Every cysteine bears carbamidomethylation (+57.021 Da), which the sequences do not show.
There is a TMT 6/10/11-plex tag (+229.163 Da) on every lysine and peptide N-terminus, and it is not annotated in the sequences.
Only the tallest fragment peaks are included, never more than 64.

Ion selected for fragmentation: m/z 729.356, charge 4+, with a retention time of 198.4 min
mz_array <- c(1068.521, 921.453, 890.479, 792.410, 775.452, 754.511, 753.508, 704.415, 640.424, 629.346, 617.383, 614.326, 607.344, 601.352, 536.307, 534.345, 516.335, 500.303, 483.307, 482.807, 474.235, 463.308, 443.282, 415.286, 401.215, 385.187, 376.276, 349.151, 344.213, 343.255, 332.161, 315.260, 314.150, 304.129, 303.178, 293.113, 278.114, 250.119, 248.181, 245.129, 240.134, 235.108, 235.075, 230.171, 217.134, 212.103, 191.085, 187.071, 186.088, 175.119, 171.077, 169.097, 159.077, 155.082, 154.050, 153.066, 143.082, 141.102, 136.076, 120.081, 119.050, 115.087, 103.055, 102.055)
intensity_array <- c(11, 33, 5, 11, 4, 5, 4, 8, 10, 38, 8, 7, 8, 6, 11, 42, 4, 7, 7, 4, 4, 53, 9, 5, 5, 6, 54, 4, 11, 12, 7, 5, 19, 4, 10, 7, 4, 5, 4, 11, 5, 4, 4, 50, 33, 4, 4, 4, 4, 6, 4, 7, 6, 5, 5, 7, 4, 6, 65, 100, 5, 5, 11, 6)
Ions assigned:
376.28  y1 +K
463.31  y2 +S
534.35  y3 +A
344.21  b1 +N
443.28  b2 +V
500.30  b3 +G
629.35  b4 +E
792.41  b5 +Y
921.45  b6 +E
1068.52  b7 +F
516.34  y3-H2O
617.38  y4-CH4SO
704.42  y5-CH4SO
775.45  y6-CH4SO
890.48  y7-CH4SO
415.29  a2
601.35  a4
115.09  internal AA-CO
143.08  internal AA
159.08  internal SA
186.09  internal AN
187.07  internal GE
217.13  internal FP-CO
235.08  internal SM[+15.9949]
235.11  internal FS
245.13  internal FP
250.12  internal NY-CO
278.11  internal NY
293.11  internal EY
314.15  internal PFS-H2O
332.16  internal PFS
349.15  internal ANY
474.24  internal PFSAA
102.06  Imm-E
120.08  Imm-F
136.08  Imm-Y
230.17  whole tag
Rank 1: NVGEYEFPFSAAANYADASM[+15.9949]ASK
P(correct): 90%
Molecular formula: C124[13C]8H194N28[15N]2O42S
Monoisotopic mass: 2913.3897 Da
Share of listed intensity explained: 79%
Measured neutral mass: 2913.395 Da
Residues the ladder does not order: P8-M20

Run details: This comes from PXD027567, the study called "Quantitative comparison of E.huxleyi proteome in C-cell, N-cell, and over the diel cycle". Sample species: Emiliania huxleyi. Peptides were generated by digestion with trypsin. Instrument used: Q Exactive HF. Fragmentation used: HCD.